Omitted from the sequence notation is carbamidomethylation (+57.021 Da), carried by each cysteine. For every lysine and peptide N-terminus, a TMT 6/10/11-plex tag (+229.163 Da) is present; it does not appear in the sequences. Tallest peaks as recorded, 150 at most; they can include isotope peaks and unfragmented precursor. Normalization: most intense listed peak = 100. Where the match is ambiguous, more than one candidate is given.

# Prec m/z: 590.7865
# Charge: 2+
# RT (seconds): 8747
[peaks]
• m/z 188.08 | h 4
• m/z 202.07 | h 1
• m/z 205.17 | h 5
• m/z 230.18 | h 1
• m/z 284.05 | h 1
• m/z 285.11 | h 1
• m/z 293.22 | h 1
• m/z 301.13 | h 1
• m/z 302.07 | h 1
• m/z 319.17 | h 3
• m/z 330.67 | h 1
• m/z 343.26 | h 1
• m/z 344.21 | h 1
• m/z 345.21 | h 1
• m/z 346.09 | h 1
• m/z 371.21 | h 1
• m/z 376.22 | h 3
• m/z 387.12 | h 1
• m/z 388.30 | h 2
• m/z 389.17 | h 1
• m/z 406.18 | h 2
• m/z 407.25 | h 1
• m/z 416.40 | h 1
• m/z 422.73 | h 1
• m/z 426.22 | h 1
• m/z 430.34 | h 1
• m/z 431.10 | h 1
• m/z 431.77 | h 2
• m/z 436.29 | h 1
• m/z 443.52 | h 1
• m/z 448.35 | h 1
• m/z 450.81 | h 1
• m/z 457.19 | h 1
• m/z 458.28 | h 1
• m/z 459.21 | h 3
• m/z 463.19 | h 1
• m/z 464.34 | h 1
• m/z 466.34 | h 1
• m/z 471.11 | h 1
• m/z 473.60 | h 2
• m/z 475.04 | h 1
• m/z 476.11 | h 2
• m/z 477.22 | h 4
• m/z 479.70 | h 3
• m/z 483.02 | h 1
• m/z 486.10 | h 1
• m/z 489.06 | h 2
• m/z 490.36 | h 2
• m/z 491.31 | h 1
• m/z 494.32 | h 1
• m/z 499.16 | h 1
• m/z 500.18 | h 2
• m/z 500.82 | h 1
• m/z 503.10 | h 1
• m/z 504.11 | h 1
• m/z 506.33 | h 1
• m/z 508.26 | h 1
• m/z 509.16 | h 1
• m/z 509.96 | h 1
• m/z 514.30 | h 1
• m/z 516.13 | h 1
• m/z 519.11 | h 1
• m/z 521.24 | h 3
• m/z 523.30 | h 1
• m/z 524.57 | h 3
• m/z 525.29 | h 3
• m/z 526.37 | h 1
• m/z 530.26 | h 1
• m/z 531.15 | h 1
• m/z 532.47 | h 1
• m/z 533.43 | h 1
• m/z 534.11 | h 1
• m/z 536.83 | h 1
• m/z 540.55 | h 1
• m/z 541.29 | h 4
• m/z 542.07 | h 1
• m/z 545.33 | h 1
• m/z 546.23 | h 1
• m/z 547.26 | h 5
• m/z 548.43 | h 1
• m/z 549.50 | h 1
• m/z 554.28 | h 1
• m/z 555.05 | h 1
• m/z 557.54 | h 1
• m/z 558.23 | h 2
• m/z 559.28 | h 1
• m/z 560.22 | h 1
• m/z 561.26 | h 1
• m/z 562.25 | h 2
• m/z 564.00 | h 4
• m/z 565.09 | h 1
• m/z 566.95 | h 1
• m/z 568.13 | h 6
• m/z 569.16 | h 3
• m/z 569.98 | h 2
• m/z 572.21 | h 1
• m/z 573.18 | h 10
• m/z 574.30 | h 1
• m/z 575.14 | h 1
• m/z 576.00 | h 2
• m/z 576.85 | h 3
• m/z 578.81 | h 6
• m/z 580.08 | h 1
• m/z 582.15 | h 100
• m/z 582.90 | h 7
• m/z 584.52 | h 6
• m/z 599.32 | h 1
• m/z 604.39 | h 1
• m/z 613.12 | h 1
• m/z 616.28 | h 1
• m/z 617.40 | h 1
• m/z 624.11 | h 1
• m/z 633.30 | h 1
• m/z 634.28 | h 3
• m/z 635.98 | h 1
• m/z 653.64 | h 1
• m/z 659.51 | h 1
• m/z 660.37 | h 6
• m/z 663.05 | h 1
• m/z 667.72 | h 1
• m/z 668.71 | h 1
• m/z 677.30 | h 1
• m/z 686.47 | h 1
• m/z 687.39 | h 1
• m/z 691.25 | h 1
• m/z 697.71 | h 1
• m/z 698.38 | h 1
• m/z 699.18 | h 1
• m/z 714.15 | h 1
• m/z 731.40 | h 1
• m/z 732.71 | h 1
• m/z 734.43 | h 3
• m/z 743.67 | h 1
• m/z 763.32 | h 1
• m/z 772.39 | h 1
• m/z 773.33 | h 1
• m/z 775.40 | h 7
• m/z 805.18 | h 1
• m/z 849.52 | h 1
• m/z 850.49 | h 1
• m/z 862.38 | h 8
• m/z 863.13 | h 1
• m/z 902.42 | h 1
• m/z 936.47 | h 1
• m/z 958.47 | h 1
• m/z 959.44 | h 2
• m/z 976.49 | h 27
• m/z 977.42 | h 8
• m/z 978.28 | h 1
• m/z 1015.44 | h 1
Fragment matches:
582.15	p-H2O++
976.49	b7
977.42	b7 isotope
862.38	b6
775.40	b5
660.37	b4
205.17	y1
547.26	b3
188.08	y1-NH3
521.24	y4
319.17	y2
634.28	y5
406.18	y3
407.25	y3 isotope
548.43	b3 isotope
Likeliest peptide: STELDSNW
Conf.: 99%
Calculated monoisotopic mass: 1179.5611 Da; Precursor mass error: -2.2 ppm; Explained intensity: 50%; Backbone bonds with an ion: 5 of 7; Measured neutral mass: 1179.558 Da; Termini: one end was not made by the enzyme; Residues whose order the peaks leave open: S1-E3

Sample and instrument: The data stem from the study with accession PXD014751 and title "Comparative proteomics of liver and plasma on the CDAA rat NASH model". The sample was sourced from Rattus norvegicus. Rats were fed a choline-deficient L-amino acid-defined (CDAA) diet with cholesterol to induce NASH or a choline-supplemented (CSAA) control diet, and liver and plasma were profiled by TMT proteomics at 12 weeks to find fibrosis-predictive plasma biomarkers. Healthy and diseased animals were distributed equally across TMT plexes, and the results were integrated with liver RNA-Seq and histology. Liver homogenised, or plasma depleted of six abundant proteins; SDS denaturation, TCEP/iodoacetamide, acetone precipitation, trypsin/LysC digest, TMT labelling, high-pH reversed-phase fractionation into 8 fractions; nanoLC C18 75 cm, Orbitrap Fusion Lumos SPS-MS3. Digest: trypsin. Run on Orbitrap Fusion Lumos, fragmented with CID. The fragment scans are low resolution (about ±0.5 m/z).